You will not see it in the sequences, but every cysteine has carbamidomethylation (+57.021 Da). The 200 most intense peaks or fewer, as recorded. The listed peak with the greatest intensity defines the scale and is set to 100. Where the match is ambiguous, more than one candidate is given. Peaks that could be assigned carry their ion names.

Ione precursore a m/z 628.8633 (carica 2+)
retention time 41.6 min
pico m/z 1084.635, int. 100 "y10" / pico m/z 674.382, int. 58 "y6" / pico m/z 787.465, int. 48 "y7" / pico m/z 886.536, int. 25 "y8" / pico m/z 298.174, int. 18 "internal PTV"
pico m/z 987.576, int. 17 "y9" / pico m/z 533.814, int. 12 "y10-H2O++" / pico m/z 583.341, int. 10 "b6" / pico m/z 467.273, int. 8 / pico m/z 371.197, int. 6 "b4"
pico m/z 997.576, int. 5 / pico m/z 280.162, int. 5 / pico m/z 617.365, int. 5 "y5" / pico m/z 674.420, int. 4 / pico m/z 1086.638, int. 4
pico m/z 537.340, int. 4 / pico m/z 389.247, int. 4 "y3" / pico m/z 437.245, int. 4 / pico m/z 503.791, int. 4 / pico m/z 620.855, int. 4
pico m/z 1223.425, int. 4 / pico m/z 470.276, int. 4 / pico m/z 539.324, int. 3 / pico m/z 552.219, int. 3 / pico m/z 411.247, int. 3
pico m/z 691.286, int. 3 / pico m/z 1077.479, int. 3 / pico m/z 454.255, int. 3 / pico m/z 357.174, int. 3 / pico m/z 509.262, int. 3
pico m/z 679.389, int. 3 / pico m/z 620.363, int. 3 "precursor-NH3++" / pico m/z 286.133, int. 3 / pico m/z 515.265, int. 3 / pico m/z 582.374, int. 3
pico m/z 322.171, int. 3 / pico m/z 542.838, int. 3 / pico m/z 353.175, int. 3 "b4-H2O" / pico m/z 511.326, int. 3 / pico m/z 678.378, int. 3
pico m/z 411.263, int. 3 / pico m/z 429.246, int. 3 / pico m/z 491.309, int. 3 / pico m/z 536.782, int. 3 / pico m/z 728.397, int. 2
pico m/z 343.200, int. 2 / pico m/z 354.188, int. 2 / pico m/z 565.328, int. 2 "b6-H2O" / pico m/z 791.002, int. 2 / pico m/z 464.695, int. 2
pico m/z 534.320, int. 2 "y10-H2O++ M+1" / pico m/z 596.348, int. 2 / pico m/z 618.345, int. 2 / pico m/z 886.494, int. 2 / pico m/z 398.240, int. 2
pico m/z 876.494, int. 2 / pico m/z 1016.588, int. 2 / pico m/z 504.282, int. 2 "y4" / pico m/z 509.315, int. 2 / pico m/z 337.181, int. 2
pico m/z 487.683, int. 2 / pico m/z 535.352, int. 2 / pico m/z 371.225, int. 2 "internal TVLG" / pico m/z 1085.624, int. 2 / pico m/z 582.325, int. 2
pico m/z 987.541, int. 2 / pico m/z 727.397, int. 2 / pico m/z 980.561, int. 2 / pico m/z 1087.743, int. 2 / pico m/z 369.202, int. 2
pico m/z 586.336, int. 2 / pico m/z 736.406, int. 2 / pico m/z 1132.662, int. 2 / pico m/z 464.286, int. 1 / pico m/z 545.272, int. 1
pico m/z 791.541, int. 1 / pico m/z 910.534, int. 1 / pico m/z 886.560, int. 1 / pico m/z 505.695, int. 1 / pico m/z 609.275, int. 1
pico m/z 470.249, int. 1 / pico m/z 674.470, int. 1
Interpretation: ATPTVLGLDITR (0.99)
Chemical formula: C55H97N15O18
Calculated monoisotopic mass: 1255.7136 Da
Bond coverage: 8 of 11
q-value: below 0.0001
Source protein: Aminotransferase class I family protein (CCNA_02244, A0A0H3C9C3)
Observed mass: 1255.712 Da
Termini: one end was not made by the enzyme
Residues the ladder does not order: A1-T2, I10-R12

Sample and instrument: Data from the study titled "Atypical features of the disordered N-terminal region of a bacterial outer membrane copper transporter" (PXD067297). Organism(s): Caulobacter vibrioides NA1000. Conditions of this sample: strain: NA1000; medium: PYE. Enzymatic digestion was performed using trypsin. The instrument was timsTOF Pro.